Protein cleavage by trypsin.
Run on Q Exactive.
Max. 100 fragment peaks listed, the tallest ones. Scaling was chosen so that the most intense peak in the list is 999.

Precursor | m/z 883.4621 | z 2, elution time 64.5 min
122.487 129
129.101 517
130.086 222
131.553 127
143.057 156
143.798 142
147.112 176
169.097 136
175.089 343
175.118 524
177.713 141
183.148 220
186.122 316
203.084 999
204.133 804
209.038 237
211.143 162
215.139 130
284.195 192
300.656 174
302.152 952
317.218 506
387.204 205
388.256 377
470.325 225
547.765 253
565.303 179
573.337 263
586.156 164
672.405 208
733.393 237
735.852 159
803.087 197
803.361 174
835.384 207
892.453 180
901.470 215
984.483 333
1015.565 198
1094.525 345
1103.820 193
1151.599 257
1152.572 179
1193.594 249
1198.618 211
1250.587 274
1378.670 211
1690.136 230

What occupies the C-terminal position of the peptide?
K = lysine.

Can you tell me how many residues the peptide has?
A total of 17 residues.

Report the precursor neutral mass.
Neutral mass = 2 × (m/z − 1.00728) = 1764.910 Da.

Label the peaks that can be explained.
{"147.112": "y1", "204.133": "y2", "317.218": "y3", "388.256": "y4", "573.337": "y6", "672.405": "y7", "901.470": "y9", "1151.599": "y11", "203.084": "b2", "302.152": "b3", "1094.525": "b10", "547.765": "b10++", "1193.594": "b11", "1378.670": "b13", "129.101": "y1-H2O", "130.086": "y1-NH3", "186.122": "y2-H2O", "175.089": "a2", "284.195": "int(AVL)"}

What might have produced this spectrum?
MAVLAEHLNDVGQALGK
Probability: 99%